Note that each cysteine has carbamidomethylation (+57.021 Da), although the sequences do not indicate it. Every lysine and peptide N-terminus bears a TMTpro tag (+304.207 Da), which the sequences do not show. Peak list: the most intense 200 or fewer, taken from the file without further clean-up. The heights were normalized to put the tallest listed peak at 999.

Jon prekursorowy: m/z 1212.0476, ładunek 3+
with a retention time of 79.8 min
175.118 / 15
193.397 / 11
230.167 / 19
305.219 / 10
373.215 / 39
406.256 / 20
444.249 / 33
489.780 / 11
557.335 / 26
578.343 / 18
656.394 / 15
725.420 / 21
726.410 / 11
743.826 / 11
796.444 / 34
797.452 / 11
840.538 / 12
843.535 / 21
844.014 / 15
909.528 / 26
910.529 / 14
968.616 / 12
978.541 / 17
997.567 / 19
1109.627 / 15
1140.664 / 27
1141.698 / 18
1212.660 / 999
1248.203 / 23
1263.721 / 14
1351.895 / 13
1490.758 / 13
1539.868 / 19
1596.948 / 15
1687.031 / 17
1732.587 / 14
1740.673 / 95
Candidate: TATFAISILQQIELDLKATQALVLAPTR (very likely, 90%)
PTMs: only the fixed ones | Molecular formula: C153[13C]14H283N37[15N]4O47 | Calculated mass: 3633.1366 Da | Precursor mass error: -4.3 ppm | Matched intensity: 21% | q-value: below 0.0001
Peaks accounted for:
175.12,y1
373.22,y3
444.25,y4
557.34,y5
656.39,y6
840.54,y8
1140.66,y11
843.54,y13²⁺
406.26,b1
578.34,b3
725.42,b4
796.44,b5
909.53,b6
1109.63,b8
978.54,b7-H2O
797.45,b5 13C
910.53,b6 13C

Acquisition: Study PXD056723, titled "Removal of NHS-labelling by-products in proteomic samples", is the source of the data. The study covers Homo sapiens and Bos taurus. The sample: strain: Expi293; material: cell line tryptic peptides; treatment: Tris quench. Digestion enzyme: trypsin. Setup: Orbitrap Ascend, HCD.